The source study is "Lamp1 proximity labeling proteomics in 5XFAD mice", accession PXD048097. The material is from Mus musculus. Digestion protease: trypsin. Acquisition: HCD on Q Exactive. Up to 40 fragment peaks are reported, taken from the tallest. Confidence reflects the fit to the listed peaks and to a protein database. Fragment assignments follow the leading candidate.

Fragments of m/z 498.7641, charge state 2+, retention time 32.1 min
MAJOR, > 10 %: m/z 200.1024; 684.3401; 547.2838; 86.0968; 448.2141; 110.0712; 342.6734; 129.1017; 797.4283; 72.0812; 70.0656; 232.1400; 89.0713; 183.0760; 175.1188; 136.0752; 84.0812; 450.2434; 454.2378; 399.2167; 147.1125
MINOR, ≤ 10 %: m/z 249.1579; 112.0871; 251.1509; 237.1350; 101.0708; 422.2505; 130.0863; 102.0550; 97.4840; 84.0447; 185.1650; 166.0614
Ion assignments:
- Imm-V, 72.0812
- Imm-E-18, 84.0447
- Imm-L/I, 86.0968
- Imm-Q, 101.0708
- Imm-E, 102.0550
- Imm-H, 110.0712
- Imm-R-17, 112.0871
- y(1), 175.1188
- b(2)-17, 183.0760
- b(2), 200.1024
- y(2), 232.1400
- internal HV, 237.1350
- internal IH, 251.1509
- y(6)^2, 342.6734
- y(7)^2, 399.2167
- a(4), 422.2505
- y(4), 448.2141
- b(4), 450.2434
- y(8)-18^2, 454.2378
- y(5), 547.2838
- y(6), 684.3401
- y(7), 797.4283
What it could be:
- AQIHVSEGR (prob. 99%)
Monoisotopic mass: 995.5148 Da
Mass error: -1.2 ppm
Matched intensity: 79%
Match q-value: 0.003
Neutral mass: 995.514 Da
Peptide ends: one end was not made by the enzyme